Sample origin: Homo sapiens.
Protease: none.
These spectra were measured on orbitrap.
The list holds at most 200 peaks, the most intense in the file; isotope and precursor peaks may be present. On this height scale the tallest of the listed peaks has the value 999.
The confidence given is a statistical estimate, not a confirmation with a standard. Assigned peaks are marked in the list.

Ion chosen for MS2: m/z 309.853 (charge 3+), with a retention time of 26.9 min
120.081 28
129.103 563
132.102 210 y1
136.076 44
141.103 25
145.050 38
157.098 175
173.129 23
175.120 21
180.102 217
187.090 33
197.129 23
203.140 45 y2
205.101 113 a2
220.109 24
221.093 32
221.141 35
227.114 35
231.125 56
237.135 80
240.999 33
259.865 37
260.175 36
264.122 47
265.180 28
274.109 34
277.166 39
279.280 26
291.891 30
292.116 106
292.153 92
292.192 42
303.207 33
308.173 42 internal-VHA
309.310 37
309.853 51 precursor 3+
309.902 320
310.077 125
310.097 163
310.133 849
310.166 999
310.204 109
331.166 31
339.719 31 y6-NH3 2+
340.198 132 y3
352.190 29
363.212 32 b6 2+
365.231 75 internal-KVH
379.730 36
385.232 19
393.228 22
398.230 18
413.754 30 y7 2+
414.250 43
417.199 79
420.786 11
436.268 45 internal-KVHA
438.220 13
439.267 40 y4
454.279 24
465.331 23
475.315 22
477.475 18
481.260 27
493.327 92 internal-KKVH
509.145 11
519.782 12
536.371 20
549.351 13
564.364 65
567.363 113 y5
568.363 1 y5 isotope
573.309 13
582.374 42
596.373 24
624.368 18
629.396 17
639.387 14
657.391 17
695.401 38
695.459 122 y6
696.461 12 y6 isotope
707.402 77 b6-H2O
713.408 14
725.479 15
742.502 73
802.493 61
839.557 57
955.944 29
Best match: TMKKVHAL
P(correct): 99%
Alternative assignments: none found
Modifications: none; Molecular formula: C41H74N12O10S; Theoretical neutral mass: 926.5372 Da; Bond coverage: 7 of 7; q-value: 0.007; Protein match: Tissue factor pathway inhibitor (TFPI, P10646); Location: 4-11; Taxon: Homo sapiens; Neutral mass: 926.537 Da; Stretches of unproven order: none